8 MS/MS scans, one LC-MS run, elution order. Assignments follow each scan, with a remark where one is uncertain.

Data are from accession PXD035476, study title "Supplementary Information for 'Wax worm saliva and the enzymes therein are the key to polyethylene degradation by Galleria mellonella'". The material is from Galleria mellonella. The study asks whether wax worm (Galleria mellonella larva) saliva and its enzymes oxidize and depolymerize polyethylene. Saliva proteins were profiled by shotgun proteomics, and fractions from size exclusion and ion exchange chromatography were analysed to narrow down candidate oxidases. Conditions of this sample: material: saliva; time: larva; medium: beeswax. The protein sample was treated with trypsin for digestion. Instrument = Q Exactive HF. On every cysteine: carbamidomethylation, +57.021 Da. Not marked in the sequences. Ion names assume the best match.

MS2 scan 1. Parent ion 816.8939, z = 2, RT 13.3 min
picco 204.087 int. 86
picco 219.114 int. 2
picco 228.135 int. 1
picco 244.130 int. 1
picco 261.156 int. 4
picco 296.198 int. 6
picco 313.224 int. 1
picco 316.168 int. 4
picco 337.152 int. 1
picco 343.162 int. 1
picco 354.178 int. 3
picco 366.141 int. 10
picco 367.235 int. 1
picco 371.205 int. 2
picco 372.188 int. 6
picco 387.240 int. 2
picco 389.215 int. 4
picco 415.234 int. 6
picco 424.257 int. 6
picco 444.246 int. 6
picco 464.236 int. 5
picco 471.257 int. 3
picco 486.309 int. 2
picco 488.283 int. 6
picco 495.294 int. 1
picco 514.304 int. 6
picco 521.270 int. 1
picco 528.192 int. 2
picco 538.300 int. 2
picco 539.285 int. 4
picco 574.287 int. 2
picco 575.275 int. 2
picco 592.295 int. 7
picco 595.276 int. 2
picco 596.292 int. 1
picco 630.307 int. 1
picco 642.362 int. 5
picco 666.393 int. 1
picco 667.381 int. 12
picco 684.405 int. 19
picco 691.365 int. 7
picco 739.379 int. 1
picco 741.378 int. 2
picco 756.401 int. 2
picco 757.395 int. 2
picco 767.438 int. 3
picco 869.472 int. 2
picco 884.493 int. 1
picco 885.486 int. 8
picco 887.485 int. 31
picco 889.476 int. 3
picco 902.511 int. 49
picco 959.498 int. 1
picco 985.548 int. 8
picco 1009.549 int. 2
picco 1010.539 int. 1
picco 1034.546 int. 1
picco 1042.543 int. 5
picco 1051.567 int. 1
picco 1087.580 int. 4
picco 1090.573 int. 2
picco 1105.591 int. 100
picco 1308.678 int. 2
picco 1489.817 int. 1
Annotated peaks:
261.156,y2 +NK
389.215,y3 +Q
488.283,y4 +V
684.405,y6 +PV
219.114,b2 +AF
316.168,b3 +P
415.234,b4 +V
514.304,b5 +V
642.362,b6 +Q
756.401,b7 +N
244.130,y2-17
371.205,y3-18
372.188,y3-17
471.257,y4-17
667.381,y6-17
739.379,b7-17
387.240,a4
486.309,a5
204.087,oxonium HexNAc
366.141,oxonium HexHexNAc
528.192,oxonium Hex2HexNAc
902.511,Y0
1105.591,Y1
1308.678,Y2
228.135,int VQ
296.198,int PVV
424.257,int PVVQ
538.300,int PVVQN
Best candidate: AFPVVQN(HexNAc2Hex2)K
Probability correct: 90%
Alternative assignments: nothing close

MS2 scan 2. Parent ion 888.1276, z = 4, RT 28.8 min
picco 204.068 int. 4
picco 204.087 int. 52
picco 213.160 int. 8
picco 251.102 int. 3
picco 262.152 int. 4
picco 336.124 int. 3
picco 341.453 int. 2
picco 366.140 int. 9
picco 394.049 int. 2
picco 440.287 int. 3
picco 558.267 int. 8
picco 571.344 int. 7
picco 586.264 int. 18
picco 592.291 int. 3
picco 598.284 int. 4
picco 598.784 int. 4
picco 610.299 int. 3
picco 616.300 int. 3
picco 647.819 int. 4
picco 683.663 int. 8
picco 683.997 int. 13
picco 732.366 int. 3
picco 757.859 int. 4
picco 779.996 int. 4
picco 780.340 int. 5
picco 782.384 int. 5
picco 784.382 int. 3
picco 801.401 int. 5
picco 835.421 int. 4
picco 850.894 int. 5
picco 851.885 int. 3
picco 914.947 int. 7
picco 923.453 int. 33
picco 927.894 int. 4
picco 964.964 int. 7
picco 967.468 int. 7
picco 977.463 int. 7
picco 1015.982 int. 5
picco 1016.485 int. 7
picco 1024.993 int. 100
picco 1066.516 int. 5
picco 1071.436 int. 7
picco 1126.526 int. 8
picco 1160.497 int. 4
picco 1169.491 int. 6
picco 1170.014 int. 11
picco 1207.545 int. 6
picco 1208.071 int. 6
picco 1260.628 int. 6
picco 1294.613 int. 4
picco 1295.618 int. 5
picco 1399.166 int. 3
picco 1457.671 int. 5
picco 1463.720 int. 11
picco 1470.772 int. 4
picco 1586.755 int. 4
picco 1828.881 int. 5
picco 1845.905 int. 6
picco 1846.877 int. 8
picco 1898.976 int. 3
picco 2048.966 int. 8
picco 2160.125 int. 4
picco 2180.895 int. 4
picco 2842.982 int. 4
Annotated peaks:
1260.628,y11
336.124,b3 +DYG
586.264,b5 +LH
782.384,b7 +PV
1066.516,b9 +FH
598.284,b10^2 +E
1294.613,b11 +V
647.819,b11^2
1457.671,b12 +Y
757.859,b13^2 +G
784.382,b14-18^2
251.102,a2
558.267,a5
204.087,oxonium HexNAc
366.140,oxonium HexHexNAc
683.663,Y1^3
923.453,Y0^2
1024.993,Y1^2
1126.526,Y2^2
1207.545,Y3^2
1845.905,Y0
2048.966,Y1
610.299,int PVFHE
598.784,b10^2 M+1
683.997,Y1^3 M+1
1295.618,b11 M+1
Best candidate: DYGLHPVFHEVYGAN(HexNAc2Hex8)K picked at isotope +1
Probability correct: 90%
Alternative assignments: nothing close

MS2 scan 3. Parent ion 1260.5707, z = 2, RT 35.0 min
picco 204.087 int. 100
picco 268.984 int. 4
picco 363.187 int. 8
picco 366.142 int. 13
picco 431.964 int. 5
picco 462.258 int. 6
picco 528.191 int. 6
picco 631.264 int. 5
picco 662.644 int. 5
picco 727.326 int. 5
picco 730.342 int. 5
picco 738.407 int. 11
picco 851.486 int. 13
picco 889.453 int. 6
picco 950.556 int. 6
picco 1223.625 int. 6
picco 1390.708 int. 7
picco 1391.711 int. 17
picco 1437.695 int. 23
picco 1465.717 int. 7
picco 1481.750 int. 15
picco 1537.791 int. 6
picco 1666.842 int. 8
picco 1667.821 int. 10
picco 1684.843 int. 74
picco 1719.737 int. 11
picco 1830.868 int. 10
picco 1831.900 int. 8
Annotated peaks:
363.187,y3 +TDK
462.258,y4 +V
738.407,y6 +YI
851.486,y7 +L
950.556,y8 +V
631.264,b6
727.326,b7-17
204.087,oxonium HexNAc
366.142,oxonium HexHexNAc
528.191,oxonium Hex2HexNAc
1481.750,Y0
1684.843,Y1
1830.868,Y1+Fuc
Best candidate: EN(HexNAc2Hex3Fuc1)SSNVLYIVTDK
Probability correct: 90%
Alternative assignments: nothing close

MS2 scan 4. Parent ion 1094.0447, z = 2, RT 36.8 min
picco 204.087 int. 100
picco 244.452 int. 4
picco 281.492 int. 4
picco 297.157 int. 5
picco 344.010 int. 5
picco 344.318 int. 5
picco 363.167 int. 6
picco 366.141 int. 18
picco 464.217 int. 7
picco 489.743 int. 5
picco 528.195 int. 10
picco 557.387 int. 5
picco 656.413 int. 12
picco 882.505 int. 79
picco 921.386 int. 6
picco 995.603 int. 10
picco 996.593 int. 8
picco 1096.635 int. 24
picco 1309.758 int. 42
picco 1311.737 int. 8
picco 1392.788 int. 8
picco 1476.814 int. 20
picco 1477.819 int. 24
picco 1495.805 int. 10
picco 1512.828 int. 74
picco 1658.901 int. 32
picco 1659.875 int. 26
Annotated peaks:
656.413,y6
882.505,y8 +PE
995.603,y9 +I
1096.635,y10 +T
297.157,b3-18
204.087,oxonium HexNAc
366.141,oxonium HexHexNAc
528.195,oxonium Hex2HexNAc
1309.758,Y0
1512.828,Y1
1658.901,Y1+Fuc
Best candidate: N(HexNAc2Hex2Fuc1)VTIPEPTAIVR picked at isotope +1
Probability correct: 90%
Alternative assignments: nothing close

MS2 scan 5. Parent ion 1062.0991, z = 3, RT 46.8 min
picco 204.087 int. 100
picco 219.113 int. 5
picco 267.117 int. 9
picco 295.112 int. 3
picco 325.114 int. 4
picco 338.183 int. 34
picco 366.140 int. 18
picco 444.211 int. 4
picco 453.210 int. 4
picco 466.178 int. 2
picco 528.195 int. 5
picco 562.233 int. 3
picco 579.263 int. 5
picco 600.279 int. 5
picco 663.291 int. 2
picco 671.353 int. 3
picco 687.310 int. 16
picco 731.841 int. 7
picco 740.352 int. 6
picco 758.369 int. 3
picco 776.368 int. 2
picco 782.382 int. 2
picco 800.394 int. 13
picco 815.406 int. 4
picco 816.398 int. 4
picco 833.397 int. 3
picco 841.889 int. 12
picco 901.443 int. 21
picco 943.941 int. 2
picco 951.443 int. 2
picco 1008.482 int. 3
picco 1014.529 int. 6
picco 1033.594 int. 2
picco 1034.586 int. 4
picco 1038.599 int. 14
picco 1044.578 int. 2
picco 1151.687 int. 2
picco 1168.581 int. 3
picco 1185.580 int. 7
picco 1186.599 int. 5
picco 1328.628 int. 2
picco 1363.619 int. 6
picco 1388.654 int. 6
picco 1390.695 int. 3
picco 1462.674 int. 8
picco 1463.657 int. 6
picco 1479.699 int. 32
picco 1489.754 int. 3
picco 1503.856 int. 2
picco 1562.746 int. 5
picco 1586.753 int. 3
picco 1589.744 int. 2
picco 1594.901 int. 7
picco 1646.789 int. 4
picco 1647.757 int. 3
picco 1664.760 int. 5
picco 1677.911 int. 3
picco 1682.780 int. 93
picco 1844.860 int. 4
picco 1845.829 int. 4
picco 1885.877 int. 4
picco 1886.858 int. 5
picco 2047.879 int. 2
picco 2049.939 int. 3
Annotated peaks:
338.183,y2 +YR
453.210,y3 +D
600.279,y4 +F
687.310,y5 +S
800.394,y6 +L
901.443,y7 +T
1014.529,y8 +L
295.112,b2 +YM
466.178,b4 +GN
579.263,b5 +L
782.382,y6-18
562.233,b5-17
776.368,b7-17
267.117,a2
204.087,oxonium HexNAc
366.140,oxonium HexHexNAc
528.195,oxonium Hex2HexNAc
740.352,Y0^2
841.889,Y1^2
1479.699,Y0
1682.780,Y1
Best candidate: YMGN(HexNAc2Hex8)LTLSFDYR picked at isotope +2
Probability correct: 90%
Alternative assignments: nothing close

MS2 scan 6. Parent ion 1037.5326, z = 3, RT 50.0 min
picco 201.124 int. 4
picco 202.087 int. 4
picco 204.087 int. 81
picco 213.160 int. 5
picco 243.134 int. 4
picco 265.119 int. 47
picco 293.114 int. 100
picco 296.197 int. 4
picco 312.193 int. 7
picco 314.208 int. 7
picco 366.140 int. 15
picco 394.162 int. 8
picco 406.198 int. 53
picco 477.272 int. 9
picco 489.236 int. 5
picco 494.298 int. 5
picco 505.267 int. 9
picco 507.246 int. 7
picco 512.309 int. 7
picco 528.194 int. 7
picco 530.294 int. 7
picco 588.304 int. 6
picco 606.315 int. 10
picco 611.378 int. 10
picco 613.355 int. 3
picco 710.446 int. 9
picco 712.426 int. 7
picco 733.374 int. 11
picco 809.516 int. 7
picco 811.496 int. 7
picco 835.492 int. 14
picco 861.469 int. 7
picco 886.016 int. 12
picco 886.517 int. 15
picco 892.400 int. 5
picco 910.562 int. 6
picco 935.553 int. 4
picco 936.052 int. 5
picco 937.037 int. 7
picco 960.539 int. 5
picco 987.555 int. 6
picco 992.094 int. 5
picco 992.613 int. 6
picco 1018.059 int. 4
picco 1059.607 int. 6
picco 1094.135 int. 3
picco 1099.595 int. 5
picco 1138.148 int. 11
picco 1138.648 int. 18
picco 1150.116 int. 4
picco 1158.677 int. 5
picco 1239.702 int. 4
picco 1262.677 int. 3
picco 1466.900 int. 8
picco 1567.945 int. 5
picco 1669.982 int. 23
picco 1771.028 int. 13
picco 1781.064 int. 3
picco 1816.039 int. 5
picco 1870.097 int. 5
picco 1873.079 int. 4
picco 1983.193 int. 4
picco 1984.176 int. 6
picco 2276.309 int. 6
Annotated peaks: none made
Best candidate: unidentified

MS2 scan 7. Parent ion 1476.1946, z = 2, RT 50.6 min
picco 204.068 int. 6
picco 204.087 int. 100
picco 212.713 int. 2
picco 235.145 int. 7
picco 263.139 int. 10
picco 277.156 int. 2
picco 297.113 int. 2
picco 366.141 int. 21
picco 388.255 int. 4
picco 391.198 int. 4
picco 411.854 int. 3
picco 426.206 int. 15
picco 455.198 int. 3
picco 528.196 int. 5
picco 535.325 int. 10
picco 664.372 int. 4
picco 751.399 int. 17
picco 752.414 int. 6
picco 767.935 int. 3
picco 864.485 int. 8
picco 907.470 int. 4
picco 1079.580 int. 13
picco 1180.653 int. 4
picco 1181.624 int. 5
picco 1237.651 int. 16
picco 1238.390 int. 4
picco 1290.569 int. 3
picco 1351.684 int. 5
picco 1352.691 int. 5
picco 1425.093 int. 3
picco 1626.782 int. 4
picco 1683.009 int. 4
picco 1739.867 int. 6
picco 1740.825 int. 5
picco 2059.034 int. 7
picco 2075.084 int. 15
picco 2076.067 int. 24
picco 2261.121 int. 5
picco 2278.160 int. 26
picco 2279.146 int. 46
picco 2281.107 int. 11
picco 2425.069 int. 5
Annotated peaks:
388.255,y3 +QLK
535.325,y4 +F
664.372,y5 +E
751.399,y6 +S
864.485,y7 +L
1079.580,y9 +SQ
1237.651,y11 +GT
1351.684,y12 +N
263.139,b2 +VY
426.206,b3 +Y
235.145,a2
204.087,oxonium HexNAc
366.141,oxonium HexHexNAc
528.196,oxonium Hex2HexNAc
2075.084,Y0
2278.160,Y1
277.156,int YL
391.198,int YLN
1352.691,y12 M+1
2279.146,Y1 M+1
Best candidate: VYYLNANGTSQLSEFQLK carrying about 876 Da of N-glycan of unsettled composition
Probability correct: 90%
Alternative assignments: nothing close

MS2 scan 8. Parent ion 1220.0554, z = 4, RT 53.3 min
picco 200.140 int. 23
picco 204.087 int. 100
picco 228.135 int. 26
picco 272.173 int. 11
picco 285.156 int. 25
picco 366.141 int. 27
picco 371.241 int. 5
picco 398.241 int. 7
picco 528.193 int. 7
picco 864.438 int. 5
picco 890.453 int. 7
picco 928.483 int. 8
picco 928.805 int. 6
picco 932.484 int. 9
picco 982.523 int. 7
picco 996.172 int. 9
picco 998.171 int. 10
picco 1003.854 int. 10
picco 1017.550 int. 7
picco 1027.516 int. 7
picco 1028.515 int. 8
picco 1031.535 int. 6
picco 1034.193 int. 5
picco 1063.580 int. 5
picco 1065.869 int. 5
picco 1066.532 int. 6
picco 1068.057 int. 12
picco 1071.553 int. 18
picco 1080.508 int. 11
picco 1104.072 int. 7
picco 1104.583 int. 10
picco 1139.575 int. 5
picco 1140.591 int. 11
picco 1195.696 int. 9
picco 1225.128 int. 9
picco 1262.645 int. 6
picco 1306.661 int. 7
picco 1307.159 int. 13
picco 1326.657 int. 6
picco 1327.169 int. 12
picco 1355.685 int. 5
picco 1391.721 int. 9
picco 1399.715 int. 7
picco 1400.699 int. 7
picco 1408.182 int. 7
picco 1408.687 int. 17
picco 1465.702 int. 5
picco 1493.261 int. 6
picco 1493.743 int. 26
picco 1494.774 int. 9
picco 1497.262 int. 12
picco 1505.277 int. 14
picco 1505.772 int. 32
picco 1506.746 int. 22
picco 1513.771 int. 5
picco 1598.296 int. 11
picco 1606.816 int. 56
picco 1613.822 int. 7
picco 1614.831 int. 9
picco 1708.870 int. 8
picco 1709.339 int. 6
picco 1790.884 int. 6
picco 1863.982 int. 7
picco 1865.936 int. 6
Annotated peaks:
272.173,y2 +PR
371.241,y3 +V
890.453,y7
1027.516,y8 +H
1140.591,y9 +L
1399.715,y11 +QM
1613.822,y13 +TI
1863.982,y15 +HL
932.484,y15^2
1017.550,y17^2 +AV
1068.057,y18^2 +T
1225.128,y21^2 +ENA
1306.661,y22^2 +Y
1391.721,y24^2 +GL
228.135,b2 +NI
285.156,b3 +G
398.241,b4 +L
1708.870,y14-18
200.140,a2
204.087,oxonium HexNAc
366.141,oxonium HexHexNAc
528.193,oxonium Hex2HexNAc
1003.854,Y0^3
1071.553,Y1^3
1505.277,Y0^2
1606.816,Y1^2
1028.515,y8 M+1
1307.159,y22^2 M+1
1505.772,Y0^2 M+1
1614.831,y13 M+1
Best candidate: NIGLYEN(HexNAc6Hex4)ATAVHLTIQMLHNNYQVPR picked at isotope +1
Probability correct: 90%
Alternative assignments: nothing close